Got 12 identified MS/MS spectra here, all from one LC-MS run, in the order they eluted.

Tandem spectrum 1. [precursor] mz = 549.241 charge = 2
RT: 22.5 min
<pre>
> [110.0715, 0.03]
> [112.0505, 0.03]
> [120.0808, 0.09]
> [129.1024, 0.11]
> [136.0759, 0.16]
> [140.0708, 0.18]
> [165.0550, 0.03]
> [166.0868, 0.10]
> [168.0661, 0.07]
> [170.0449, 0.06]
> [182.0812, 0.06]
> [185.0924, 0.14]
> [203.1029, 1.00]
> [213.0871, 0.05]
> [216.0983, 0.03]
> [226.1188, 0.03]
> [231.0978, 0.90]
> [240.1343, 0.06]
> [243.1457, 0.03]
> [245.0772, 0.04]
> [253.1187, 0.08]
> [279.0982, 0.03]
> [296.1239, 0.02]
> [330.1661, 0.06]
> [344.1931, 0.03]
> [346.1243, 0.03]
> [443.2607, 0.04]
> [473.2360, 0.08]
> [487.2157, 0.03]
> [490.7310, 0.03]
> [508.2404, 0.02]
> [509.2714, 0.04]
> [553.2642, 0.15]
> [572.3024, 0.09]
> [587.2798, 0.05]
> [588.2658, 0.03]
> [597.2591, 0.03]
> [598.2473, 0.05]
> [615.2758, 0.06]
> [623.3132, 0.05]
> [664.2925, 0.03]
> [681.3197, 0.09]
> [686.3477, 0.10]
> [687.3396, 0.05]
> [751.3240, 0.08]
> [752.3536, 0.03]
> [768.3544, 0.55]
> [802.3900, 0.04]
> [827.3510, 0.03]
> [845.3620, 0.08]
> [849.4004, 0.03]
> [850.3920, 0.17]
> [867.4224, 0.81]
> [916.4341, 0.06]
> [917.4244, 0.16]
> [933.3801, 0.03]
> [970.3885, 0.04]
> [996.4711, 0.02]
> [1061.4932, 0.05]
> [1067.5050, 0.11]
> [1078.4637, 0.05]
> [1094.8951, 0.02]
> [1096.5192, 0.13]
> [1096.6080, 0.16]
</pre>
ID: TEDENKQSF
Probability: 0.99
Modified residues: none
Explained intensity: 36%
Protein match: Torsin-1A-interacting protein 2 (TOR1AIP2, Q8NFQ8)
Precursor neutral mass: 1096.467 Da
Peak labels: 120.0808 -> imm. F | 166.0868 -> y1 | 203.1029 -> a2 | 213.0871 -> b2-H2O | 231.0978 -> b2 | 253.1187 -> y2 | 344.1931 -> internal KQS | 346.1243 -> b3 | 487.2157 -> internal DENK | 509.2714 -> y4 | 623.3132 -> y5 | 752.3536 -> y6 | 827.3510 -> b7-H2O | 845.3620 -> b7
Probable second peptide in the scan: TEVSQKENY, charge 2, m/z 549.26; its peaks: 182.0812 -> y1 | 296.1239 -> y2 | 330.1661 -> b3 | 553.2642 -> y4 | 681.3197 -> y5 | 768.3544 -> y6 | 802.3900 -> b7 | 867.4224 -> y7 | 916.4341 -> b8

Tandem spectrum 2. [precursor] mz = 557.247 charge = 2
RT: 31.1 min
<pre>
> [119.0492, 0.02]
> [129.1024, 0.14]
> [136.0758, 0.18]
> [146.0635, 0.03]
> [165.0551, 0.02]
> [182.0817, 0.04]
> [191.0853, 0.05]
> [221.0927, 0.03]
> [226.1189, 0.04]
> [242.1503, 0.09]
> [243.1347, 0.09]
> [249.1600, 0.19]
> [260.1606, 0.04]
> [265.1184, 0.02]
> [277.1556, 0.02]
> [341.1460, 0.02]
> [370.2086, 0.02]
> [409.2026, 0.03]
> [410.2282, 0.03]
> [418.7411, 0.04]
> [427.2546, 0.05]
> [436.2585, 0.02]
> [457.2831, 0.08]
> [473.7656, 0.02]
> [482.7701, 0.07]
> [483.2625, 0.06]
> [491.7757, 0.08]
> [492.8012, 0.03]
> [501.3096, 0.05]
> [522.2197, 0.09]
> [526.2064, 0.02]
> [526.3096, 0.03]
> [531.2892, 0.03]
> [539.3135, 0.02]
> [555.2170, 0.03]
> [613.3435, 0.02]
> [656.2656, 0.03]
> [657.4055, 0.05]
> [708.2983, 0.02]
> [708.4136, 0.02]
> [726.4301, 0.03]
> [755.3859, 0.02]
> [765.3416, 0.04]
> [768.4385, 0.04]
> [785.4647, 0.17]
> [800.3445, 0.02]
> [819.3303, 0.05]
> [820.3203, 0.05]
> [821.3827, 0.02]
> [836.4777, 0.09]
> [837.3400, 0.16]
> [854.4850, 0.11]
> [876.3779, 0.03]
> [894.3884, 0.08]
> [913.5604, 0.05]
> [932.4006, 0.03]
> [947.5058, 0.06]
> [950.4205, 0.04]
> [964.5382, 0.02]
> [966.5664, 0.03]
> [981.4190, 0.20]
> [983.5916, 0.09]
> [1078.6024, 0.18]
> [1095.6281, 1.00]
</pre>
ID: YIESSHNTY
Probability: 0.99
Modified residues: none
Explained intensity: 17%
Protein match: 1-phosphatidylinositol 4,5-bisphosphate phosphodiesterase epsilon-1 (PLCE1, Q9P212)
Precursor neutral mass: 1112.479 Da
Peak labels: 136.0758 -> imm. Y | 182.0817 -> y1 | 249.1600 -> a2 | 265.1184 -> y2-H2O | 277.1556 -> b2 | 708.2983 -> y6 | 819.3303 -> y7-H2O | 820.3203 -> y7-NH3 | 837.3400 -> y7 | 950.4205 -> y8
Probable second peptide in the scan: EAKQRLQQL, charge 2, m/z 557.32; its peaks: 260.1606 -> y2 | 613.3435 -> b5 | 657.4055 -> y5 | 726.4301 -> b6 | 785.4647 -> y6 | 854.4850 -> b7 | 913.5604 -> y7

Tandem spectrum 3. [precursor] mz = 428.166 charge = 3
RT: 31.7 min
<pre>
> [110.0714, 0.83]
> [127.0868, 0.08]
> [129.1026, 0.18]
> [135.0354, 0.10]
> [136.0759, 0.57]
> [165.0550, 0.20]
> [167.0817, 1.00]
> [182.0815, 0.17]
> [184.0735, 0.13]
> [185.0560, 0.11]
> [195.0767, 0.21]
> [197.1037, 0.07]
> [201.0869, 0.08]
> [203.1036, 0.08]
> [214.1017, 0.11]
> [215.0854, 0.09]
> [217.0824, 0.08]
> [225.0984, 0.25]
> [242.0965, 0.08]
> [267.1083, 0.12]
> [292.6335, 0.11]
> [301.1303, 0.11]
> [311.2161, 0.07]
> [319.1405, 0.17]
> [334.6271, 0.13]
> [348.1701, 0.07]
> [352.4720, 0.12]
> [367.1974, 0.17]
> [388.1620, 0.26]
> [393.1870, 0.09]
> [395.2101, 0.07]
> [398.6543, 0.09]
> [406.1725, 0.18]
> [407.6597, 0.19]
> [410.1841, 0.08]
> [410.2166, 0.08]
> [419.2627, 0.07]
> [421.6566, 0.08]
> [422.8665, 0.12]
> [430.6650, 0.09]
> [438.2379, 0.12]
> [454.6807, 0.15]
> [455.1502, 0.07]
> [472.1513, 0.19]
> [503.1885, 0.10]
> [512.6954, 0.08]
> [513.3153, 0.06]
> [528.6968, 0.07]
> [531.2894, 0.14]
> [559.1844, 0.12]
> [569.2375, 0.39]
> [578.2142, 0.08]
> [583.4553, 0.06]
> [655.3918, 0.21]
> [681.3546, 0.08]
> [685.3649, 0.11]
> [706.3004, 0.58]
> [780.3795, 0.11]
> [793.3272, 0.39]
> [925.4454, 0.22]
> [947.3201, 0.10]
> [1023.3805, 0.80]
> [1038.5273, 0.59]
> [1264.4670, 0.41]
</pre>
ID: QMDDSHYSHY
Probability: 0.99
Modified residues: none
Explained intensity: 46%
Protein match: Dedicator of cytokinesis protein 5 (DOCK5, Q9H7D0)
Precursor neutral mass: 1281.476 Da
Peak labels: 110.0714 -> imm. H | 136.0759 -> imm. Y | 182.0815 -> y1 | 197.1037 -> internal SH-CO | 225.0984 -> internal SH | 242.0965 -> b2-H2O | 301.1303 -> y2-H2O | 319.1405 -> y2 | 388.1620 -> y3-H2O | 406.1725 -> y3 | 454.6807 -> y7 2+ | 455.1502 -> internal DDSH | 472.1513 -> b4-H2O | 503.1885 -> y8-H2O 2+ | 559.1844 -> b5-H2O | 569.2375 -> y4 | 706.3004 -> y5 | 793.3272 -> y6 | 947.3201 -> b8-NH3 | 1023.3805 -> y8

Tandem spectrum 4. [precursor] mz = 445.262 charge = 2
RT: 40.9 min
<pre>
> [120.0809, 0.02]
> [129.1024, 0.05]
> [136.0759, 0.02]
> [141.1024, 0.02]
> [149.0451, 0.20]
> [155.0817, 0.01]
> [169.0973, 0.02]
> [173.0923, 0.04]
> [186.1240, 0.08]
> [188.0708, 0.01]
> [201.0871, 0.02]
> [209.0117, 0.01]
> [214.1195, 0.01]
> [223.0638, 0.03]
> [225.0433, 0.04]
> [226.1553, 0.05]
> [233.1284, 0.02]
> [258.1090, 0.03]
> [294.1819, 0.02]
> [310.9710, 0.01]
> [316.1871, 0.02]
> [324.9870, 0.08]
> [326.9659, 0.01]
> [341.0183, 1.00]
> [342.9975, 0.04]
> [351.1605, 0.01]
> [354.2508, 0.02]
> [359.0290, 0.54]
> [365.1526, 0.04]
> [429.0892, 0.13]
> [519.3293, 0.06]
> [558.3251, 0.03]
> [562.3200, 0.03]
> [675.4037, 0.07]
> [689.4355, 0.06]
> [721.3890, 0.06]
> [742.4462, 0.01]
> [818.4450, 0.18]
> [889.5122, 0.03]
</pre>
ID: AEGLPKKF
Probability: 0.90
Modified residues: none
Explained intensity: 9%
Protein match: E3 ubiquitin-protein ligase RNF213 (RNF213, Q63HN8)
Precursor neutral mass: 888.509 Da
Peak labels: 120.0809 -> imm. F | 173.0923 -> a2 | 201.0871 -> b2 | 258.1090 -> b3 | 294.1819 -> y2 | 519.3293 -> y4 | 689.4355 -> y6 | 889.5122 -> precursor

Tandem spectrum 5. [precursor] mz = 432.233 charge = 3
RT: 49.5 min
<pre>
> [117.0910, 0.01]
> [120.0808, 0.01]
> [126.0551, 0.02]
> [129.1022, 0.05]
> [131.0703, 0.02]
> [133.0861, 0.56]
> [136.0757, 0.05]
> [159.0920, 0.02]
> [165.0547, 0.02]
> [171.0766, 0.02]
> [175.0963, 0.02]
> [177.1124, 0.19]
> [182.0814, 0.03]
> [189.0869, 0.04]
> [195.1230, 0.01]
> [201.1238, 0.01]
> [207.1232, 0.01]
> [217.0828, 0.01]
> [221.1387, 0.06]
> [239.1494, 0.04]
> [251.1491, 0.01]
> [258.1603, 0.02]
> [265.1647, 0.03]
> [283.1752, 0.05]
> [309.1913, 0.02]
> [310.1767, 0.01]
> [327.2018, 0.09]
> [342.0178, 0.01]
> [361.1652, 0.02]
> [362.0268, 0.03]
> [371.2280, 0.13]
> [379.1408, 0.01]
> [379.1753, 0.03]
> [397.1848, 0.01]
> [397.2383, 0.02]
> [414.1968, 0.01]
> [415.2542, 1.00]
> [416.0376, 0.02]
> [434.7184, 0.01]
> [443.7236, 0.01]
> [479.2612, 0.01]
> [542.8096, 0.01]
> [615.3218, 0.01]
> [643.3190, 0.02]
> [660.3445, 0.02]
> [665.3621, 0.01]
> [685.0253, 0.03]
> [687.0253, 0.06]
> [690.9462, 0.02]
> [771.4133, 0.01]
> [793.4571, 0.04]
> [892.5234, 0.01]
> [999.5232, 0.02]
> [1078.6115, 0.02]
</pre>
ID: SEWVKAGVQKY
Probability: 0.90
Modified residues: none
Explained intensity: 9%
Protein match: Telomeric repeat-binding factor 2 (TERF2, Q15554)
Precursor neutral mass: 1293.677 Da
Peak labels: 136.0757 -> imm. Y | 159.0920 -> imm. W | 182.0814 -> y1 | 189.0869 -> a2 | 217.0828 -> b2 | 310.1767 -> y2 | 665.3621 -> y6 | 793.4571 -> y7 | 892.5234 -> y8 | 1078.6115 -> y9

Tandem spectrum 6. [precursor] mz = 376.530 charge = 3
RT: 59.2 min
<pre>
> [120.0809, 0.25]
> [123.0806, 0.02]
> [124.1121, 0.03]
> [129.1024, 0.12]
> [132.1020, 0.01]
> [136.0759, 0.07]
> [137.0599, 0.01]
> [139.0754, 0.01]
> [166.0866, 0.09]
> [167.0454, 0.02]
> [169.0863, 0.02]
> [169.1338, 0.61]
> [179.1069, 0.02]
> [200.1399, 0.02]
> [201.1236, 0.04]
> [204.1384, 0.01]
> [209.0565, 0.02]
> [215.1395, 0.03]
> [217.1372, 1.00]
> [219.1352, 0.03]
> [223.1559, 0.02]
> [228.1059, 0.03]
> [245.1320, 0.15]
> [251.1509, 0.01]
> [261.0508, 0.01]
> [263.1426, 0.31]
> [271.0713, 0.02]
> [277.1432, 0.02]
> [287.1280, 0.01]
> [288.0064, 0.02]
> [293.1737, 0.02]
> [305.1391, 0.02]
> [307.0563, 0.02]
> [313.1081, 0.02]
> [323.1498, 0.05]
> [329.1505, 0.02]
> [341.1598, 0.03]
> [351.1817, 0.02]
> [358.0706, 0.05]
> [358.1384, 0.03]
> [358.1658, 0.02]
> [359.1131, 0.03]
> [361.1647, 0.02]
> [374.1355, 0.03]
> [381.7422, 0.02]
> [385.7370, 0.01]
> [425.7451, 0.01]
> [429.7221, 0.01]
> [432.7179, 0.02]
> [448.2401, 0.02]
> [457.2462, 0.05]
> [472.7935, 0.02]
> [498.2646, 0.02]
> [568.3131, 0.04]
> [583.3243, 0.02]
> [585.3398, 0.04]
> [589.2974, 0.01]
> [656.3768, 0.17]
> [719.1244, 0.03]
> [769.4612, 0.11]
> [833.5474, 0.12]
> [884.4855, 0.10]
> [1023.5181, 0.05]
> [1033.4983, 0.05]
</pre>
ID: NEDLAKKYF
Probability: 0.99
Modified residues: none
Explained intensity: 23%
Protein match: SNF-related serine/threonine-protein kinase (SNRK, Q9NRH2)
Precursor neutral mass: 1126.568 Da
Peak labels: 120.0809 -> imm. F | 136.0759 -> imm. Y | 166.0866 -> y1 | 293.1737 -> y4 2+ | 329.1505 -> y2 | 457.2462 -> y3 | 498.2646 -> y8-H2O 2+ | 568.3131 -> y4-NH3 | 585.3398 -> y4 | 656.3768 -> y5 | 769.4612 -> y6 | 884.4855 -> y7

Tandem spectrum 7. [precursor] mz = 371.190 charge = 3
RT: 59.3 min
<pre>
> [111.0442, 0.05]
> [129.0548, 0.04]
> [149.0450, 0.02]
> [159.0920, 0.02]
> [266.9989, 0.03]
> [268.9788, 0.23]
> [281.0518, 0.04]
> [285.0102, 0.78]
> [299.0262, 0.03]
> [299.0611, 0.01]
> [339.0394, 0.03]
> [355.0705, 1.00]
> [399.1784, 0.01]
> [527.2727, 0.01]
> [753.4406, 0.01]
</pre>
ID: NEDLIKHGW
Probability: 0.90
Modified residues: none
Explained intensity: 3%
Protein match: Coiled-coil domain-containing protein 25 (CCDC25, Q86WR0)
Precursor neutral mass: 1110.548 Da
Peak labels: 159.0920 -> imm. W | 399.1784 -> y3 | 527.2727 -> y4 | 753.4406 -> y6

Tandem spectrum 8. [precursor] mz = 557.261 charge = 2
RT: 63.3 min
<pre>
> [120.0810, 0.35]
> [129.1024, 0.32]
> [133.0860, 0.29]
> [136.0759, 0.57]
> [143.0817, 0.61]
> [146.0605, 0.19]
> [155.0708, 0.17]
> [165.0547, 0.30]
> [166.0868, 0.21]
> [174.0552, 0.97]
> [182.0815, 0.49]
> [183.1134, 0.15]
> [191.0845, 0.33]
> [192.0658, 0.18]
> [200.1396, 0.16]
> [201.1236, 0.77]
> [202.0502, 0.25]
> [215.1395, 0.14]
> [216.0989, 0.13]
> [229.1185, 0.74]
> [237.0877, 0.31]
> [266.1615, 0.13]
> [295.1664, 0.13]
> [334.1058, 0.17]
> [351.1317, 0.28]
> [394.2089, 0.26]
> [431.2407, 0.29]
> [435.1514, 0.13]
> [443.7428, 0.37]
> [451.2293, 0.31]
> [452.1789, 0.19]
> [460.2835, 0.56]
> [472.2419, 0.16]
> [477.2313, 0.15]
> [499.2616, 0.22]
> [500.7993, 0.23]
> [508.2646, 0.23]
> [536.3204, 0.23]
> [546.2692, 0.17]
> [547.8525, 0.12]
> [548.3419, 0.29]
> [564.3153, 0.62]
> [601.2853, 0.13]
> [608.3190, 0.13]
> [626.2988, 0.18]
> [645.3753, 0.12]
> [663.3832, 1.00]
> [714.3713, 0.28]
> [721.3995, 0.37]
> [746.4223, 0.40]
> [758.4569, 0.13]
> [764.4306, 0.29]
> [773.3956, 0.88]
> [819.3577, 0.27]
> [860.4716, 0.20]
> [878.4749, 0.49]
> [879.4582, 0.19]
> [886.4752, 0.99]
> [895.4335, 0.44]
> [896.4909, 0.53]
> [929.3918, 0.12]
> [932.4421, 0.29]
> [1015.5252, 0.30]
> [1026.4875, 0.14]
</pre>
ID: SMDEKVELY
Probability: 0.90
Modified residues: none
Explained intensity: 11%
Protein match: Cytochrome c oxidase subunit 4 isoform 1, mitochondrial (COX4I1, P13073)
Precursor neutral mass: 1112.507 Da
Peak labels: 136.0759 -> imm. Y | 182.0815 -> y1 | 191.0845 -> a2 | 295.1664 -> y2 | 334.1058 -> b3 | 819.3577 -> b7 | 932.4421 -> b8 | 1026.4875 -> y8
Probable second peptide in the scan: VEINIDHKF, charge 2, m/z 557.80; its peaks: 166.0868 -> y1 | 229.1185 -> b2 | 431.2407 -> y3 | 546.2692 -> y4 | 773.3956 -> y6 | 886.4752 -> y7 | 1015.5252 -> y8

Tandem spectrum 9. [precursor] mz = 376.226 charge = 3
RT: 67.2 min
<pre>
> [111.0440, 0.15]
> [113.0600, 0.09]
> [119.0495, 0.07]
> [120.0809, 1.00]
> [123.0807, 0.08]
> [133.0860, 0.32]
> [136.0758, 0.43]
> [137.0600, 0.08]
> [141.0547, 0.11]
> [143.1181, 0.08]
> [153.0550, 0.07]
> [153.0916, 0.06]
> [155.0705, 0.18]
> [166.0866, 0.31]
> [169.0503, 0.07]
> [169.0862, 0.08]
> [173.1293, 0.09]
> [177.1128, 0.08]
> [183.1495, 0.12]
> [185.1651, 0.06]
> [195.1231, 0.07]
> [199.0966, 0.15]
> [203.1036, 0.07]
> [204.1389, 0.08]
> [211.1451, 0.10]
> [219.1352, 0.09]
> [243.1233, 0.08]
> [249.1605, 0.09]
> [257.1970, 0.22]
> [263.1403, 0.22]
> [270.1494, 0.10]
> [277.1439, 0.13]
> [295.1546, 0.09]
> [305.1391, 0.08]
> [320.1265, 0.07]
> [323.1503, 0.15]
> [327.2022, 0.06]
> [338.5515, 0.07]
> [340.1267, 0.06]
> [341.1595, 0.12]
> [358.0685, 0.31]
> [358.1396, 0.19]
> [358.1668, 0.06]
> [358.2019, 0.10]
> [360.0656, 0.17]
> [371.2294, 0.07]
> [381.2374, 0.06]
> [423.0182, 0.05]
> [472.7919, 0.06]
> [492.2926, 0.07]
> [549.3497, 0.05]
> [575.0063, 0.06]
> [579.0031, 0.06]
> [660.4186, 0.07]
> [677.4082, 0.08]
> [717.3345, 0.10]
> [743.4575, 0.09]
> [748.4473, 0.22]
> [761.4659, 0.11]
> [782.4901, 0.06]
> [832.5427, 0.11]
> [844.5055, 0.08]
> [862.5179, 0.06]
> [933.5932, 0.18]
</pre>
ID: YLRVKTVTF
Probability: 0.90
Modified residues: none
Explained intensity: 27%
Protein match: Cytosolic 10-formyltetrahydrofolate dehydrogenase (ALDH1L1, O75891)
Precursor neutral mass: 1125.656 Da
Peak labels: 120.0809 -> imm. F | 136.0758 -> imm. Y | 166.0866 -> y1 | 249.1605 -> a2 | 381.2374 -> b6 2+ | 660.4186 -> b5 | 743.4575 -> b6-H2O | 761.4659 -> b6

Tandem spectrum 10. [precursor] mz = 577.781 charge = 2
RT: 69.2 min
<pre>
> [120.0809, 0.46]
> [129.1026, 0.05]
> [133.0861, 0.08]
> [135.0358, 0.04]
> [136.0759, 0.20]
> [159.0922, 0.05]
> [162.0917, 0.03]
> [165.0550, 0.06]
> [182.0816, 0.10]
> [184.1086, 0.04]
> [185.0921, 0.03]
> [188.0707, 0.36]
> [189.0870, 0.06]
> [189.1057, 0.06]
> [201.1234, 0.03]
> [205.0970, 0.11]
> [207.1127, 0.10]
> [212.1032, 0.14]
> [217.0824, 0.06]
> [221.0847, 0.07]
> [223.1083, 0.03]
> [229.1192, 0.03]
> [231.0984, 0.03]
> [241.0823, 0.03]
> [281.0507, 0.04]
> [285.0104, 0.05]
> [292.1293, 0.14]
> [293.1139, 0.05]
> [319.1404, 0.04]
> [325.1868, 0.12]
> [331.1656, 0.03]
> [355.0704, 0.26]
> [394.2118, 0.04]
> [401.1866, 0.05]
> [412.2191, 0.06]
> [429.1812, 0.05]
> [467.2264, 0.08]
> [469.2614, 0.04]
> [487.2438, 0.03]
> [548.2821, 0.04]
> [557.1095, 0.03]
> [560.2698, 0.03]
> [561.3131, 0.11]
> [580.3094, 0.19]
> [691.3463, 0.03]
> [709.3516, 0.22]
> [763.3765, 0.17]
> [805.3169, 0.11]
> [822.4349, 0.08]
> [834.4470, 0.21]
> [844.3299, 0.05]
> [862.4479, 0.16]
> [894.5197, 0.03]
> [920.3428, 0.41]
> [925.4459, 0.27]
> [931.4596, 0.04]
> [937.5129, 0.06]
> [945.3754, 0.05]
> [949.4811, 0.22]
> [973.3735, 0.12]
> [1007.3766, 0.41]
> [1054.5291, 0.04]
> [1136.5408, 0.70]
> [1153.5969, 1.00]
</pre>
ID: QTCLELERY
Probability: 0.99
Modified residues: none
Explained intensity: 17%
Precursor neutral mass: 1153.547 Da
Peak labels: 136.0759 -> imm. Y | 182.0816 -> y1 | 212.1032 -> b2-H2O | 429.1812 -> b4-NH3 | 467.2264 -> y3 | 487.2438 -> b8 2+ | 580.3094 -> y4 | 691.3463 -> y5-H2O | 709.3516 -> y5 | 822.4349 -> y6 | 925.4459 -> y7

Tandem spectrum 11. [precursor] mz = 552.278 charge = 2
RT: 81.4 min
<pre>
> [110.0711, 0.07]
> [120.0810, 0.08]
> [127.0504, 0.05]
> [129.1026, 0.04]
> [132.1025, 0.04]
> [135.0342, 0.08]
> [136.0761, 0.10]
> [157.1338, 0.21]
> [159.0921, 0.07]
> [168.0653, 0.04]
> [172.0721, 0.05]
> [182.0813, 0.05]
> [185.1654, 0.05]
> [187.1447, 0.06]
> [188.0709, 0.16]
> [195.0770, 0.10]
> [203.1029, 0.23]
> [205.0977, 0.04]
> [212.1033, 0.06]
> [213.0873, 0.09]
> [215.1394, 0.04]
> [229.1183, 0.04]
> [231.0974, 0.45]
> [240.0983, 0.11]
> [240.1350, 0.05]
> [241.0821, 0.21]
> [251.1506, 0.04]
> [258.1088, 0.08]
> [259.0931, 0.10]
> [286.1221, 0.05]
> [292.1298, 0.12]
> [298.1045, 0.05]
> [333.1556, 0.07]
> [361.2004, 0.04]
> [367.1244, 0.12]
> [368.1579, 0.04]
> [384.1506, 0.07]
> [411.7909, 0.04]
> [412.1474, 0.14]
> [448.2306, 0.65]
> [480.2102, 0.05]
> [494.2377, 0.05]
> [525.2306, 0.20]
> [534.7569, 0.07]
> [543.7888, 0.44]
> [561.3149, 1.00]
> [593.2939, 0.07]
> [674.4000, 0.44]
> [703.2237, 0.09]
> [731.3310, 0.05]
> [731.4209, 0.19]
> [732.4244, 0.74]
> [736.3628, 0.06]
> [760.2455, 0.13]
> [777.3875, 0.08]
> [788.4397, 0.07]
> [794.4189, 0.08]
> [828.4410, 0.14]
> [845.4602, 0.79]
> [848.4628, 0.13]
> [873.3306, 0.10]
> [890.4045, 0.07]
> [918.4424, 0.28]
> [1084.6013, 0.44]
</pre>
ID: EEGNLLRSW
Probability: 0.99
Modified residues: none
Explained intensity: 46%
Protein match: WD repeat- and FYVE domain-containing protein 4 (WDFY4, Q6ZS81)
Precursor neutral mass: 1102.541 Da
Peak labels: 159.0921 -> imm. W | 172.0721 -> internal GN | 205.0977 -> y1 | 231.0974 -> a2 | 241.0821 -> b2-H2O | 259.0931 -> b2 | 292.1298 -> y2 | 298.1045 -> b3-H2O | 412.1474 -> b4-H2O | 448.2306 -> y3 | 525.2306 -> b5-H2O | 561.3149 -> y4 | 674.4000 -> y5 | 788.4397 -> y6 | 794.4189 -> b7-H2O | 828.4410 -> y7-NH3 | 845.4602 -> y7

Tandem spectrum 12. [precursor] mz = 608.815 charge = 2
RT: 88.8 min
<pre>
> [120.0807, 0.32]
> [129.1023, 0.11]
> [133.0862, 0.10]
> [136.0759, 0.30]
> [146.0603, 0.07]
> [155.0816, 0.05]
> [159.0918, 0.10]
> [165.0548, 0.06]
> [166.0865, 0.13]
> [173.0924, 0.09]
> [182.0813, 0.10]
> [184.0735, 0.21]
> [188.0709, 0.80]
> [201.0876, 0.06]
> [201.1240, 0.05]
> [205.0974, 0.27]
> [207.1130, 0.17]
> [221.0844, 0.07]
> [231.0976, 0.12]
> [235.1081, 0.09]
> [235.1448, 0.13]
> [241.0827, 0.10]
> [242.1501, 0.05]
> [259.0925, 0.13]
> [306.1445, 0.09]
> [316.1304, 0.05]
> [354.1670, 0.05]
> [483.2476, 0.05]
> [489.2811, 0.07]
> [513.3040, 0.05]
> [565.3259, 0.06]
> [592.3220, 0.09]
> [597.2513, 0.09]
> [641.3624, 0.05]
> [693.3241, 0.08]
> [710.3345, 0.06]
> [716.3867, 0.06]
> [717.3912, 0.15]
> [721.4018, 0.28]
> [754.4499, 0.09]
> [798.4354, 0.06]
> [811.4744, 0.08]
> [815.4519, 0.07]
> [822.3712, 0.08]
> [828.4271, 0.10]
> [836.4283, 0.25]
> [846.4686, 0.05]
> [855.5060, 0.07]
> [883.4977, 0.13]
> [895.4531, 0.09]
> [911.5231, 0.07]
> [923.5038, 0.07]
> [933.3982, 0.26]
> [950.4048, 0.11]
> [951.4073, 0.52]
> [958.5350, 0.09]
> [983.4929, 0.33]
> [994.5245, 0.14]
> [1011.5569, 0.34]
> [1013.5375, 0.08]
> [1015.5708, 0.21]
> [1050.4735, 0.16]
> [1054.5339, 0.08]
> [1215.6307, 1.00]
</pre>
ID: EELQDLKGVW
Probability: 0.90
Modified residues: none
Explained intensity: 16%
Protein match: Cytoplasmic dynein 1 heavy chain 1 (DYNC1H1, Q14204)
Precursor neutral mass: 1215.615 Da
Peak labels: 159.0918 -> imm. W | 205.0974 -> y1 | 231.0976 -> a2 | 241.0827 -> b2-H2O | 259.0925 -> b2 | 354.1670 -> b3-H2O | 489.2811 -> y4 | 597.2513 -> b5-H2O | 710.3345 -> b6-H2O | 717.3912 -> y6 | 828.4271 -> y7-NH3 | 895.4531 -> b8-H2O | 958.5350 -> y8 | 994.5245 -> b9-H2O

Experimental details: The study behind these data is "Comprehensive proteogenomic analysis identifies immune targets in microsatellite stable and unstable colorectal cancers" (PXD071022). This sample is of Homo sapiens origin. Conditions of this sample: material: primary tumor tissue (colon); clinical group: colorectal signet ring cell carcinoma; extract: HLA class I peptides (W6/32 immunoprecipitation). Prep note: protease digestion skipped. MS used: Orbitrap Ascend.